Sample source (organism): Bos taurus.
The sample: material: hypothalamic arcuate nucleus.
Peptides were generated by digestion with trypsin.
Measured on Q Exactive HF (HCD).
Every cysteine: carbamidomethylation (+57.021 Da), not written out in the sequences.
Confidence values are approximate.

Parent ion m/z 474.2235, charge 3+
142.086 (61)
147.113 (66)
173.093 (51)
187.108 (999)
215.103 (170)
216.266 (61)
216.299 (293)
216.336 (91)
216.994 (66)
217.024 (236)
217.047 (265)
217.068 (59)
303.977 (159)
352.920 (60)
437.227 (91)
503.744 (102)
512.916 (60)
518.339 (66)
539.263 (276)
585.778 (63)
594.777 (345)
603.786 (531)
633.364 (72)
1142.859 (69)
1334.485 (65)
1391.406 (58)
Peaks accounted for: 147.113 (y1), 518.339 (y4), 633.364 (y5), 503.744 (y8 2+), 539.263 (y9 2+), 603.786 (y10 2+), 215.103 (b2), 437.227 (y7-H2O 2+), 594.777 (y10-H2O 2+), 187.108 (a2)
Best match: DVEADEEDSRKK (99%)
Theoretical neutral mass: 1419.6478 Da
Share of listed intensity explained: 61%
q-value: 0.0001
Protein match: Eukaryotic translation initiation factor 2 subunit 2 (EIF2S2, Q5E9D0)
Location: 53-64
Taxon: Bos taurus
Neutral mass: 1419.649 Da
Order taken from the database: D1-V2, D5-E7, S9-K11